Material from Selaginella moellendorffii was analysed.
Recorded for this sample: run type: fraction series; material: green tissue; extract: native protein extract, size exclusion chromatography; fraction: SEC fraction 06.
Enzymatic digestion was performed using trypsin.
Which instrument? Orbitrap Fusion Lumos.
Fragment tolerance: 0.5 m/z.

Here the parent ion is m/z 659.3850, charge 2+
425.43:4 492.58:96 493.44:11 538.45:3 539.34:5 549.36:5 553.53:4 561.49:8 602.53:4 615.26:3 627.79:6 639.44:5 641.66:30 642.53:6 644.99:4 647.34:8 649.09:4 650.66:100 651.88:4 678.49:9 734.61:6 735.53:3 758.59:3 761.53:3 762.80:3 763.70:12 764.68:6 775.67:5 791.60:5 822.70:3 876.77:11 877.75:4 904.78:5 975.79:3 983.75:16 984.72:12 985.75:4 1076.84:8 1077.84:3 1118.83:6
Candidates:
1) QLTVLTLAETTK (confidence 0.90)
Monoisotopic mass: 1316.7551 Da
Intensity explained: 38%
Bond coverage: 5 of 11
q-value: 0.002
Explained peaks: [(425.43, "b4-NH3"), (538.45, "b5-NH3"), (549.36, "y5"), (639.44, "b6-NH3"), (650.66, "precursor-H2O^2"), (763.70, "y7"), (764.68, "y7+i"), (822.70, "b8-H2O"), (876.77, "y8"), (877.75, "y8+i"), (975.79, "y9"), (1076.84, "y10"), (1077.84, "y10+i")]